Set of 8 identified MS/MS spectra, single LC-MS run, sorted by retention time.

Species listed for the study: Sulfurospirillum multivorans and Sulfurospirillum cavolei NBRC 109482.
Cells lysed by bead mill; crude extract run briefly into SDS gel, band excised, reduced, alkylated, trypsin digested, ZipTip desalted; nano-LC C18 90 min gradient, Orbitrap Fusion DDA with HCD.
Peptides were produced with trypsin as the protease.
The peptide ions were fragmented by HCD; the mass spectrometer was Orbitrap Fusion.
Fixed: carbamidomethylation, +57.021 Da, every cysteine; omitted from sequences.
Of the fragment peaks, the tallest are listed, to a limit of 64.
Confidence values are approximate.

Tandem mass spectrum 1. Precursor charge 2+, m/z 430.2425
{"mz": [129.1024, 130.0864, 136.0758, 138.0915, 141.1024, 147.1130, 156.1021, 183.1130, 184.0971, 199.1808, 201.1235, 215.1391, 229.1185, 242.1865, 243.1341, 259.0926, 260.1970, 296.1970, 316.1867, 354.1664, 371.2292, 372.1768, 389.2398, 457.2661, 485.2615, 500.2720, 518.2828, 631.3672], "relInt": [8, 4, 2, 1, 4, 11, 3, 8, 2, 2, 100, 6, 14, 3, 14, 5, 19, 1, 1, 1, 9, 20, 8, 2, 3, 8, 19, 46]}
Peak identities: 147.1130 y1 +K, 260.1970 y2 +L, 389.2398 y3 +E, 518.2828 y4 +E, 631.3672 y5 +L, 316.1867 y5²⁺, 229.1185 b2 +DL, 129.1024 y1-H2O, 130.0864 y1-NH3, 242.1865 y2-H2O, 371.2292 y3-H2O, 500.2720 y4-H2O, 201.1235 a2, 215.1391 int. LE-CO, 243.1341 int. LE, 259.0926 int. EE, 354.1664 int. LEE-H2O, 372.1768 int. LEE, 485.2615 int. LLEE
Assignment: DLLEELK (firm)
Formula: C38H66N8O14
Intensity explained: 92%

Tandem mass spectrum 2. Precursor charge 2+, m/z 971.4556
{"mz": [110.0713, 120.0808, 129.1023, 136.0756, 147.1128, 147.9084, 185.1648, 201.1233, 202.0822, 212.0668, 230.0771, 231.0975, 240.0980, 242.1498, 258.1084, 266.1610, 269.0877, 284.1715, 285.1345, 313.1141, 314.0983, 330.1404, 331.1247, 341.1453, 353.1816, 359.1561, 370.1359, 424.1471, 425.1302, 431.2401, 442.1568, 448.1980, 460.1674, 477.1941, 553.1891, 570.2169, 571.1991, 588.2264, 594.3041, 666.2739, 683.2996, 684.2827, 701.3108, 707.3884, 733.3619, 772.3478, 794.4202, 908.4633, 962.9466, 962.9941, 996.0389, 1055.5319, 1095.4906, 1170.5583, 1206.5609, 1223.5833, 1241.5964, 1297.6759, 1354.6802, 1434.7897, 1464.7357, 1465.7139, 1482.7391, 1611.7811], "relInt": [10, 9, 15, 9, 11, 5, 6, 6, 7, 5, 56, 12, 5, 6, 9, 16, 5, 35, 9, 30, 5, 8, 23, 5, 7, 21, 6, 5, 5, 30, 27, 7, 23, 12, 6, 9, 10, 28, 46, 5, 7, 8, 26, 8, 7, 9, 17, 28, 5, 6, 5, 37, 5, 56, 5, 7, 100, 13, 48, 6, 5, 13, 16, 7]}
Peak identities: 147.1128 y1 +K, 284.1715 y2 +H, 431.2401 y3 +F, 594.3041 y4 +Y, 707.3884 y5 +I, 794.4202 y6 +S, 908.4633 y7 +N, 1055.5319 y8 +F, 1170.5583 y9 +D, 1241.5964 y10 +A, 1354.6802 y11 +L, 1482.7391 y12 +Q, 1611.7811 y13 +E, 230.0771 b2 +ND, 331.1247 b3 +T, 460.1674 b4 +E, 588.2264 b5 +Q, 701.3108 b6 +L, 772.3478 b7 +A, 129.1023 y1-H2O, 266.1610 y2-H2O, 1223.5833 y10-H2O, 1464.7357 y12-H2O, 1465.7139 y12-NH3, 733.3619 y12-NH3²⁺, 212.0668 b2-H2O, 313.1141 b3-H2O, 314.0983 b3-NH3, 442.1568 b4-H2O, 570.2169 b5-H2O, 571.1991 b5-NH3, 683.2996 b6-H2O, 684.2827 b6-NH3, 202.0822 a2, 962.9466 prec-NH3²⁺, 201.1233 int. SI, 231.0975 int. TE, 240.0980 int. EQ-H2O, 242.1498 int. QL, 258.1084 int. EQ, 285.1345 int. FH, 341.1453 int. TEQ-H2O, 359.1561 int. TEQ, 448.1980 int. YFH, 110.0713 imm(H), 120.0808 imm(F), 136.0756 imm(Y)
Assignment: NDTEQLADFNSIYFHK (firm)
Formula: C87H124N22O29
Intensity explained: 89%

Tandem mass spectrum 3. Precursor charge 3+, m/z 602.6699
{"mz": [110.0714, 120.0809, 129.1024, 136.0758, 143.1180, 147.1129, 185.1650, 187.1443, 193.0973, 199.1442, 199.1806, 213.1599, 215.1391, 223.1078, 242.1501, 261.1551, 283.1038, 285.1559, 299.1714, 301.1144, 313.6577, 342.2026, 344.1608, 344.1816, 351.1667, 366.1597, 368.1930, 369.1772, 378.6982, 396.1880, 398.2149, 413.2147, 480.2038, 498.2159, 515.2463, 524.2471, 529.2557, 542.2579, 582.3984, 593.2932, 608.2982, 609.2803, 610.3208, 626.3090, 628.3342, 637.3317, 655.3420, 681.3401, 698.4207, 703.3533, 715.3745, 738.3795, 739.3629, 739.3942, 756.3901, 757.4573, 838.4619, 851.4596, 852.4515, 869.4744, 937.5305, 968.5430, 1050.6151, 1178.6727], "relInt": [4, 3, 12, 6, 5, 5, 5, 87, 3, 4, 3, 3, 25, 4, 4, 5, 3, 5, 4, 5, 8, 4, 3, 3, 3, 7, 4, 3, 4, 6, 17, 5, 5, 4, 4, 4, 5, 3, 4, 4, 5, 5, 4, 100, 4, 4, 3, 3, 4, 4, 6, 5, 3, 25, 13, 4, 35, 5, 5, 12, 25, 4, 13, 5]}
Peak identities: 147.1129 y1 +K, 261.1551 y2 +N, 398.2149 y3 +H, 529.2557 y4 +M, 626.3090 y5 +P, 313.6577 y5²⁺, 739.3942 y6 +I, 838.4619 y7 +V, 937.5305 y8 +V, 1050.6151 y9 +I, 1178.6727 y10 +Q, 215.1391 b2 +TL, 344.1816 b3 +E, 515.2463 b5 +NG, 628.3342 b6 +L, 756.3901 b7 +Q, 869.4744 b8 +I, 968.5430 b9 +V, 129.1024 y1-H2O, 609.2803 y5-NH3, 498.2159 b5-NH3, 610.3208 b6-H2O, 738.3795 b7-H2O, 739.3629 b7-NH3, 851.4596 b8-H2O, 852.4515 b8-NH3, 187.1443 a2, 185.1650 int. IV-CO, 199.1442 int. VV, 213.1599 int. IV, 242.1501 int. LQ, 283.1038 int. ENG-H2O, 285.1559 int. NGL, 299.1714 int. GLQ, 301.1144 int. ENG, 366.1597 int. PMH, 413.2147 int. NGLQ, 480.2038 int. PMHN, 110.0714 imm(H)
Assignment: TLENGLQIVVIPMHNK (firm)
Formula: C80H136N22O23S
Intensity explained: 83%

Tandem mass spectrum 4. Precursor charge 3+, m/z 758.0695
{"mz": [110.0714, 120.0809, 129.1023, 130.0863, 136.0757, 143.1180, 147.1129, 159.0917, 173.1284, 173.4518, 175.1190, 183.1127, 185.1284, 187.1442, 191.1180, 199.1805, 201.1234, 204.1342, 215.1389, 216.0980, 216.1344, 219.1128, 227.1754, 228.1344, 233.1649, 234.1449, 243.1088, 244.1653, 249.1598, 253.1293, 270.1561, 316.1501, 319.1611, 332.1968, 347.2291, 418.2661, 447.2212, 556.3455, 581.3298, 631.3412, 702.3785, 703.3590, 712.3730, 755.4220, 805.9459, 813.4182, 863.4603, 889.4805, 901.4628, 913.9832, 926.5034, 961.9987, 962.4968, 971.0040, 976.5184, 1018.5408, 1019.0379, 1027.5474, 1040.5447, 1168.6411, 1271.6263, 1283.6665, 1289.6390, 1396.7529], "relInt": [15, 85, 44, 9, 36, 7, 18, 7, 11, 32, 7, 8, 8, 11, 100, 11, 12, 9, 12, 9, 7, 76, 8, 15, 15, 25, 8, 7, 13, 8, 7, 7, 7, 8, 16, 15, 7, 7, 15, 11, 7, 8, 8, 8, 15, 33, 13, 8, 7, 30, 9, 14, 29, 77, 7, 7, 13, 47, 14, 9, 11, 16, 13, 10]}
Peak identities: 147.1129 y1 +K, 234.1449 y2 +S, 347.2291 y3 +L, 418.2661 y4 +A, 581.3298 y5 +Y, 712.3730 y6 +M, 813.4182 y7 +T, 926.5034 y8 +I, 1040.5447 y9 +N, 1168.6411 y10 +K, 1283.6665 y11 +D, 1396.7529 y12 +L, 755.4220 y13²⁺ +L, 805.9459 y14²⁺ +T, 863.4603 y15²⁺ +D, 913.9832 y16²⁺ +T, 971.0040 y17²⁺ +N, 1027.5474 y18²⁺ +I, 219.1128 b2 +AF, 332.1968 b3 +I, 129.1023 y1-H2O, 130.0863 y1-NH3, 216.1344 y2-H2O, 201.1234 y4-NH3²⁺, 961.9987 y17-H2O²⁺, 962.4968 y17-NH3²⁺, 1018.5408 y18-H2O²⁺, 1019.0379 y18-NH3²⁺, 191.1180 a2, 185.1284 int. AL, 187.1442 int. TL-CO, 199.1805 int. LL-CO, 215.1389 int. TL, 216.0980 int. NT, 227.1754 int. LL, 228.1344 int. IN, 120.0809 imm(F), 136.0757 imm(Y)
Assignment: AFINTDTLLDKNITMYALSK (firm)
Formula: C102H166N24O32S
Intensity explained: 78%

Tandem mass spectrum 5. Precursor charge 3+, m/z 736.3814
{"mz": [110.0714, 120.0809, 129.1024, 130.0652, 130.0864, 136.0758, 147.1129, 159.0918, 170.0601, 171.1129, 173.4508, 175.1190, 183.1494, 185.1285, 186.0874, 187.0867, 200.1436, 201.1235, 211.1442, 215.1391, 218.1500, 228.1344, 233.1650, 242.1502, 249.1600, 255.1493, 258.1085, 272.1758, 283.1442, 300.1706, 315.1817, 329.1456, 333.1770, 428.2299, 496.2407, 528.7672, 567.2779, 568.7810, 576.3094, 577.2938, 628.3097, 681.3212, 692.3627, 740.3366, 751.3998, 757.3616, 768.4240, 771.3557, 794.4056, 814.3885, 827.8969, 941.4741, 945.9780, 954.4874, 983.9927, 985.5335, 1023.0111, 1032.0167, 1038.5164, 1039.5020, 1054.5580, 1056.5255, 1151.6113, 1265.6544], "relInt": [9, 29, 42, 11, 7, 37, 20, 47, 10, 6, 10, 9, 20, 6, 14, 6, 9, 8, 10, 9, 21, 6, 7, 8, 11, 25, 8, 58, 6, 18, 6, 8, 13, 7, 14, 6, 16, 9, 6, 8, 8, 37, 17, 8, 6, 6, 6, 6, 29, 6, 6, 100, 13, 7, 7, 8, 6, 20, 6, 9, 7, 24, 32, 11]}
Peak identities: 147.1129 y1 +K, 218.1500 y2 +A, 333.1770 y3 +D, 496.2407 y4 +Y, 567.2779 y5 +A, 681.3212 y6 +N, 794.4056 y7 +I, 941.4741 y8 +F, 1054.5580 y9 +I, 1151.6113 y10 +P, 576.3094 y10²⁺, 1265.6544 y11 +N, 954.4874 y16²⁺, 300.1706 b2 +WL, 428.2299 b3 +Q, 628.3097 b5 +EA, 814.3885 b6 +W, 1056.5255 b8 +KN, 528.7672 b8²⁺, 577.2938 b9²⁺ +P, 129.1024 y1-H2O, 130.0864 y1-NH3, 201.1235 y2-NH3, 945.9780 y16-NH3²⁺, 1038.5164 b8-H2O, 1039.5020 b8-NH3, 568.7810 b9-NH3²⁺, 272.1758 a2, 183.1494 int. PI-CO, 186.0874 int. NA, 211.1442 int. PI, 228.1344 int. IN, 242.1502 int. LQ, 258.1085 int. QE, 315.1817 int. WK, 329.1456 int. QEA, 120.0809 imm(F), 136.0758 imm(Y), 159.0918 imm(W)
Assignment: WLQEAWKNPIFINAYDAK (firm)
Formula: C106H151N25O27
Intensity explained: 76%

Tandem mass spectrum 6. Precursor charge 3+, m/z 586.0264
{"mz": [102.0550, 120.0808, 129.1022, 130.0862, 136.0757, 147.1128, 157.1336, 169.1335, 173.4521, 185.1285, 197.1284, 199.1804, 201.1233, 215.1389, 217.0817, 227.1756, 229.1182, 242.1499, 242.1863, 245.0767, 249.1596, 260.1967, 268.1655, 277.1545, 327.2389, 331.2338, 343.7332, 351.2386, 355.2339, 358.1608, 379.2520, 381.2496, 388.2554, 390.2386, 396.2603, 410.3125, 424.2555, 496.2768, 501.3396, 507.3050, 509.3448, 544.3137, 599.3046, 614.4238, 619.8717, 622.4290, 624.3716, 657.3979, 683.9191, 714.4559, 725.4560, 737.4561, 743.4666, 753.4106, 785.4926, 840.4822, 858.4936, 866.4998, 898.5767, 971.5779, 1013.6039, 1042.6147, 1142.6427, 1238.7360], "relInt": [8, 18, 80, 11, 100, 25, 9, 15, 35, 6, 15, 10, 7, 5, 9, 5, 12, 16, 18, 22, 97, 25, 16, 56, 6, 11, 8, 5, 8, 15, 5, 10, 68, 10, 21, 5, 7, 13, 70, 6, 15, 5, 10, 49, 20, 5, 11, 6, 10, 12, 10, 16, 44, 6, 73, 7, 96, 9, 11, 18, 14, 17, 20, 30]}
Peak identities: 147.1128 y1 +K, 260.1967 y2 +L, 331.2338 y3 +A, 388.2554 y4 +G, 501.3396 y5 +L, 614.4238 y6 +L, 743.4666 y7 +E, 858.4936 y8 +D, 971.5779 y9 +L, 1042.6147 y10 +A, 1238.7360 y12 +PV, 619.8717 y12²⁺, 683.9191 y13²⁺ +K, 277.1545 b2 +YL, 390.2386 b3 +I, 714.4559 b6 +KPV, 785.4926 b7 +A, 898.5767 b8 +L, 1013.6039 b9 +D, 507.3050 b9²⁺, 1142.6427 b10 +E, 129.1022 y1-H2O, 130.0862 y1-NH3, 242.1863 y2-H2O, 725.4560 y7-H2O, 840.4822 y8-H2O, 249.1596 a2, 157.1336 int. AL-CO, 169.1335 int. PV-CO, 185.1285 int. AL, 197.1284 int. PV, 199.1804 int. LI-CO, 201.1233 int. LD-CO, 217.0817 int. DE-CO, 227.1756 int. LI, 229.1182 int. LD, 242.1499 int. LGA, 245.0767 int. DE, 268.1655 int. PVA, 355.2339 int. LLGA, 358.1608 int. LDE, 381.2496 int. PVAL, 396.2603 int. KPVA, 496.2768 int. PVALD, 102.0550 imm(E), 136.0757 imm(Y)
Assignment: YLIKPVALDELLGALK (firm)
Formula: C84H142N18O22
Intensity explained: 87%

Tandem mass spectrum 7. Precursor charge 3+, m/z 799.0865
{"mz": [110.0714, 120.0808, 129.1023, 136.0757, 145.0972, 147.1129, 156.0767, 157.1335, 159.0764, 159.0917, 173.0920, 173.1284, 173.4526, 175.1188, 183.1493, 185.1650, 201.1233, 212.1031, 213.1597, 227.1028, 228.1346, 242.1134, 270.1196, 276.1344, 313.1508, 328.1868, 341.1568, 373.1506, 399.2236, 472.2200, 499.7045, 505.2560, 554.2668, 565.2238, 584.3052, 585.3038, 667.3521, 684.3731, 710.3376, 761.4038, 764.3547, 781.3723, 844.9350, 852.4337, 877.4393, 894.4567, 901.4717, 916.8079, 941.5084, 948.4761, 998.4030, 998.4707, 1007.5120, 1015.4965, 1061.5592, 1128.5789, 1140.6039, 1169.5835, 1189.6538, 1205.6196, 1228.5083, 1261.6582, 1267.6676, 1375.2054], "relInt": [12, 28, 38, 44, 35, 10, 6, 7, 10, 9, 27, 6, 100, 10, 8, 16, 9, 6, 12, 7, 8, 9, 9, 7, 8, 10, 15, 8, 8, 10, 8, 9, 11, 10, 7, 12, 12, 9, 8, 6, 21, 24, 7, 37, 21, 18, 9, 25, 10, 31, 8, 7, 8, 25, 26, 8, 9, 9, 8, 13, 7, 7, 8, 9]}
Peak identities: 156.0767 y1 +H, 270.1196 y2 +N, 341.1568 y3 +A, 554.2668 y5 +NV, 667.3521 y6 +L, 852.4337 y8 +GQ, 1015.4965 y9 +Y, 1128.5789 y10 +L, 213.1597 b2 +IV, 328.1868 b3 +D, 399.2236 b4 +A, 585.3038 b5 +W, 684.3731 b6 +V, 1267.6676 b12, 212.1031 y4-NH3²⁺, 998.4707 y9-NH3, 185.1650 a2, 373.1506 int. DAW, 472.2200 int. VDAW, 110.0714 imm(H), 136.0757 imm(Y), 159.0917 imm(W)
Assignment: IVDAWVLGDLNALYGQLNVANH (firm)
Formula: C109H167N29O32
Intensity explained: 31%

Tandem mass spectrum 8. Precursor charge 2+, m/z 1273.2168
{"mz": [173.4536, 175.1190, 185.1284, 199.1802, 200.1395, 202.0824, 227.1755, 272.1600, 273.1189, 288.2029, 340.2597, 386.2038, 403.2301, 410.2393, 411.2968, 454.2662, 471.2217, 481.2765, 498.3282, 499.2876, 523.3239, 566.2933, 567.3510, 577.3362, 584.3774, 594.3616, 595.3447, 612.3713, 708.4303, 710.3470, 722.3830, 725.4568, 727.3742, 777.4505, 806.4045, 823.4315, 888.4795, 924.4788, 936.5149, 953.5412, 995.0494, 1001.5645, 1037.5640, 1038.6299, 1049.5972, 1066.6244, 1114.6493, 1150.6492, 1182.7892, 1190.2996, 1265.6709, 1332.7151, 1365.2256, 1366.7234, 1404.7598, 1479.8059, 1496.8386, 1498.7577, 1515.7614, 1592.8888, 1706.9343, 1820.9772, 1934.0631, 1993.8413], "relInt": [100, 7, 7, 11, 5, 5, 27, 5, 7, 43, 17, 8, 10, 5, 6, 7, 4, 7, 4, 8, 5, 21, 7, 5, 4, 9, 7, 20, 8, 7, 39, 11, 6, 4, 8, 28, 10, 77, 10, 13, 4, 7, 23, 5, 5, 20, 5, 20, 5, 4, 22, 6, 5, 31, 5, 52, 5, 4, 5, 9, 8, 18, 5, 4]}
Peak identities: 175.1190 y1 +R, 288.2029 y2 +L, 403.2301 y3 +D, 566.2933 y4 +Y, 722.3830 y6 +GV, 823.4315 y7 +T, 924.4788 y8 +T, 1037.5640 y9 +I, 1150.6492 y10 +L, 1265.6709 y11 +D, 1366.7234 y12 +T, 1479.8059 y13 +L, 1592.8888 y14 +I, 1706.9343 y15 +N, 1820.9772 y16 +N, 1934.0631 y17 +I, 227.1755 b2 +IL, 340.2597 b3 +I, 411.2968 b4 +A, 498.3282 b5 +S, 612.3713 b6 +N, 725.4568 b7 +I, 953.5412 b9 +NN, 1066.6244 b10 +I, 386.2038 y3-NH3, 806.4045 y7-NH3, 594.3616 b6-H2O, 595.3447 b6-NH3, 708.4303 b7-NH3, 936.5149 b9-NH3, 1049.5972 b10-NH3, 199.1802 a2, 584.3774 a6, 1038.6299 a10, 185.1284 int. IA, 202.0824 int. SN, 272.1600 int. IAS, 273.1189 int. ASN
Assignment: ILIASNINNILTDLITTGVYDLR (firm)
Formula: C114H193N29O36
Intensity explained: 73%